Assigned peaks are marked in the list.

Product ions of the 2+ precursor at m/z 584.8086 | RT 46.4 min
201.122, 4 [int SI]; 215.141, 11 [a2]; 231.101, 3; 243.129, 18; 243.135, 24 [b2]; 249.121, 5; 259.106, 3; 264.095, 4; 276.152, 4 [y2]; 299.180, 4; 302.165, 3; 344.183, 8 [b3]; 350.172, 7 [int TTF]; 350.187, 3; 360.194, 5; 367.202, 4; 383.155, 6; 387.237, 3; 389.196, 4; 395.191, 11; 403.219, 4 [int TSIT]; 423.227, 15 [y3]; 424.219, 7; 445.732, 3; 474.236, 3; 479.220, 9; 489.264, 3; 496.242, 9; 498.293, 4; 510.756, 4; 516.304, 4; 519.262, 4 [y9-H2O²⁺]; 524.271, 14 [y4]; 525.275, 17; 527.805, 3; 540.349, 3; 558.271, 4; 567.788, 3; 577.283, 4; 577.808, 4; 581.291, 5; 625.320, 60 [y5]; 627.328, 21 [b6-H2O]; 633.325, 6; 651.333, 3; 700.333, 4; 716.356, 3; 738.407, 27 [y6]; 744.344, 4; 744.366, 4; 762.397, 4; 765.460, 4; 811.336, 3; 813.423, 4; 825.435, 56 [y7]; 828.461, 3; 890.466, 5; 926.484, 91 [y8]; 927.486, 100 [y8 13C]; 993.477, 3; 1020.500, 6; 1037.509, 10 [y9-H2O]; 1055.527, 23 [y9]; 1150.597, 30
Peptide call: IETSITTFEK
Confidence: 0.99
Alternatives: none close
Molecular formula: C52H85N11O19; Calculated mass: 1167.6023 Da; Error: +0.3 ppm; Share of listed intensity explained: 66%; Bonds covered: 8 of 9; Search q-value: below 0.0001; From protein: Phosphate acetyltransferase (SAMN05444388_10446, A0A1M5M4L0); Position in protein: 340-349; Observed mass: 1167.603 Da

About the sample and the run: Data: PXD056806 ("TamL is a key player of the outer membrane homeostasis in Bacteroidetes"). The sample was prepared from Flavobacterium johnsoniae. Sample details: medium: CYE medium. Proteins were digested with trypsin. The instrument in this experiment was timsTOF Pro.